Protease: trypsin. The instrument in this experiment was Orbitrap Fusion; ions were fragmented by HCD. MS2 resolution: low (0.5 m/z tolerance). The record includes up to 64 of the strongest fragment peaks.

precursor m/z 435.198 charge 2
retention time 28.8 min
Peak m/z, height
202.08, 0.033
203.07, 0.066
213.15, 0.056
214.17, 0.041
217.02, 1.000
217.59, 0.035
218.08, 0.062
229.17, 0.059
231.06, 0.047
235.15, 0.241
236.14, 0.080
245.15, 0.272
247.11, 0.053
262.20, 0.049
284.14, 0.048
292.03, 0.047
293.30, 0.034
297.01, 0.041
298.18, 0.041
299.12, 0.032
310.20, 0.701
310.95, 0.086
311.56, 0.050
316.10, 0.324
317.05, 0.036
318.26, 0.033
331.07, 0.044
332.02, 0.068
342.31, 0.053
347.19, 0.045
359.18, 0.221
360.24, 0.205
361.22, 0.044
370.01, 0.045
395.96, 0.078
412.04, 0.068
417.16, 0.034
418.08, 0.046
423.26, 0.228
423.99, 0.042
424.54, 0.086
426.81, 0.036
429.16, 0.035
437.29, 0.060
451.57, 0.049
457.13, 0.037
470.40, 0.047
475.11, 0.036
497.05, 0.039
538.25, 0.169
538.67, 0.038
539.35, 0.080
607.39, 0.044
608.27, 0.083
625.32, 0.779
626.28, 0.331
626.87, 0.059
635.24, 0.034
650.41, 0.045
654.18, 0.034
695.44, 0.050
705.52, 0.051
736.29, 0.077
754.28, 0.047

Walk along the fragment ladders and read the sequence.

Charge 2+ and m/z 435.198 put the neutral mass of the precursor at 868.381 Da.

y series, C-terminal residue first, counted from water plus a proton (19.018):
y2 310.20: +291.18 = a gap, perhaps K/Q + Y
y3 423.26: +113.06 = L/I
y4 538.25: +114.99 = D
y5 625.32: +87.07 = S
y6 754.28: +128.96 = E
Last y ion to MH+: 115.11 = D

With a proton (1.007) as the starting point, the b ladder from the N-terminus reads:
b2 245.15: +244.14 = a gap, perhaps D + E, or F + P, or L/I + M, or M(+15.99) + P
b3 332.02: +86.87 = S

Reading, N- to C-terminus: DESDL<291.18> (unresolved stretches are given as masses). Mass does not tell L from I, so L stands for either.

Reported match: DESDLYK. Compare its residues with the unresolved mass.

291.18 = YK (calculated 291.158)
Calculated mass 868.381 Da; observed 868.381 Da.

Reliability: 99%
Fragment ions:
ion	m/z
a2	217.02
b2	245.15
y2	310.20
b3	332.02
y3	423.26
b4-H2O	429.16
y4	538.25
y5-H2O	607.39
y5-NH3	608.27
y5	625.32
y5 isotope	626.28
y6	754.28